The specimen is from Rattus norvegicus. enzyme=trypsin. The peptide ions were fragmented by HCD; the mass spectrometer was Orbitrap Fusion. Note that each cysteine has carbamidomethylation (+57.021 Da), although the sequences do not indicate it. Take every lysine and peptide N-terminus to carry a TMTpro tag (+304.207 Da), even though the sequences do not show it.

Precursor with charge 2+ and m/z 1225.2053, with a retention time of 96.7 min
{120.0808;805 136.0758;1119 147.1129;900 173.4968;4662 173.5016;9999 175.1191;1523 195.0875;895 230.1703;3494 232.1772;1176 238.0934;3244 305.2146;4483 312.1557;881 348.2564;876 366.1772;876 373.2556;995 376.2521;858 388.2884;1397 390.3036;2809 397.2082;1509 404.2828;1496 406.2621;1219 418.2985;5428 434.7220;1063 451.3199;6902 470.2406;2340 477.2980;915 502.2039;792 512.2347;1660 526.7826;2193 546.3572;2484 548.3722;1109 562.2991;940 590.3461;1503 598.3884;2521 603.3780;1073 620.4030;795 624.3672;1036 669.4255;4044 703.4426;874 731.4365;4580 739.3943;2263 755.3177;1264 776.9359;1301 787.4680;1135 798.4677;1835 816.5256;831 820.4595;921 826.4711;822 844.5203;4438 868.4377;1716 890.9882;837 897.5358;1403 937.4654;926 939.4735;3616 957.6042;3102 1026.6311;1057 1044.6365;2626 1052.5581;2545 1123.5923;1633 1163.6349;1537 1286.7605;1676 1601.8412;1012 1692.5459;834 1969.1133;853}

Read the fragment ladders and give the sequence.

The precursor at m/z 1225.2053, charge 2+, has a neutral mass of 2448.396 Da.

Here is the y series, read from the C-terminus and starting from water plus a proton (19.018):
y1 451.3199: +432.3021 = K(+304.21)
y2 598.3884: +147.0685 = F
y3 669.4255: +71.0371 = A
y4 798.4677: +129.0422 = E
y5 897.5358: +99.0681 = V
y7 1163.6349: +266.0991 = a gap that may be E + H (this step gives no order)
Whole peptide (MH+) minus the last y ion: 1285.77 = an unassigned stretch

b fragments, read from the N-terminus, starting with one proton (1.007):
b1 418.2985: +417.2912 = L/I with the terminal +304.21
b2 546.3572: +128.0587 = Q
b3 603.3780: +57.0208 = G
b4 731.4365: +128.0585 = Q
b5 844.5203: +113.0838 = L/I
b6 957.6042: +113.0839 = L/I
b7 1044.6365: +87.0323 = S
b9 1286.7605: +242.1240 = a gap that may be E + L/I (this step gives no order)

Combined: LQGQLLS[242.1240][266.0991]VEAFK. These steps give only the mass of each gap. Leu and Ile weigh the same, so both are written L.

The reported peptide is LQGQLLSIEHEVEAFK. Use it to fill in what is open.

Gap 242.1240 -> IE (242.127)
Gap 266.0991 -> HE (266.102)
The peptide's calculated mass is 2448.387 Da.

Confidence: very strong
Fragment annotation:
* 451.3199 = y1
* 418.2985 = b1
* 731.4365 = b4
* 305.2146 = intact tag
* 844.5203 = b5
* 669.4255 = y3
* 957.6042 = b6
* 390.3036 = a1
* 1044.6365 = b7
* 598.3884 = y2
* 546.3572 = b2
* 798.4677 = y4
* 1286.7605 = b9
* 1163.6349 = y7
* 897.5358 = y5
* 776.9359 = b11^2
* 603.3780 = b3
* 1026.6311 = b7-H2O
* 366.1772 = int HEV
* 703.4426 = a4
* 890.9882 = b13^2
* 816.5256 = a5
* 826.4711 = b12^2
* 120.0808 = Imm-F